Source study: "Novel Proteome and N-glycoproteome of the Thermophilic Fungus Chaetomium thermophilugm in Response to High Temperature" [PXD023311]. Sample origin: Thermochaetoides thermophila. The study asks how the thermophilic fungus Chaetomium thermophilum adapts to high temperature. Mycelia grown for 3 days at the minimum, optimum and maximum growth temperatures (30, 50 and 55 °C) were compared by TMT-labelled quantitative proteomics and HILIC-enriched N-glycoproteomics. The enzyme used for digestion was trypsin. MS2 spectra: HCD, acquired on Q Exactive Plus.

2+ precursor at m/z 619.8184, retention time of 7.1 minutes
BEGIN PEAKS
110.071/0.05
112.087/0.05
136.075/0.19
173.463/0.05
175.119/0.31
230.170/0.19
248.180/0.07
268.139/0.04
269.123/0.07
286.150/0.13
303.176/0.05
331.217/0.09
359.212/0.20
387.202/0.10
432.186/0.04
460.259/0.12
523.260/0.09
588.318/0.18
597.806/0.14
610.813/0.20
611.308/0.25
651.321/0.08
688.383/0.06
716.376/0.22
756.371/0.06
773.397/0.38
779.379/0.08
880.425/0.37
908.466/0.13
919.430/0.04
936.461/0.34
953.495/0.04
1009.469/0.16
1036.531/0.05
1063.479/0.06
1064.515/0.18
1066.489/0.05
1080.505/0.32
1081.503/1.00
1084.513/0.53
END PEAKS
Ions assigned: {"y1": 175.119, "y2": 303.176, "y4": 523.260, "y5": 651.321, "y6": 779.379, "y7": 880.425, "b1": 359.212, "b2": 460.259, "b3": 588.318, "b4": 716.376, "b5": 773.397, "b6": 936.461, "b7": 1064.515, "y2-NH3": 286.150, "b5-NH3": 756.371, "b6-NH3": 919.430, "a1": 331.217, "a4": 688.383, "a6": 908.466, "p-H2O++": 610.813, "p-NH3++": 611.308, "immonium R-NH3": 112.087, "immonium Y": 136.075, "whole tag": 230.170}
Top candidate: (tmt)-ETQQGYQR
Assignment confidence: almost certain, 99%
PTMs: a TMT 6/10/11-plex tag on the N-terminus | Theoretical neutral mass: 1237.6254 Da | Error: -2.5 ppm | Share of listed intensity explained: 59% | Bond coverage: 7 of 7 | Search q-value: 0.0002 | Source protein: Lethal giant larvae (Lgl)-like C-terminal domain-containing protein (CTHT_0016850, G0S2D5) | Residues: 917-924 | Protein's organism: Chaetomium thermophilum | Precursor neutral mass: 1237.622 Da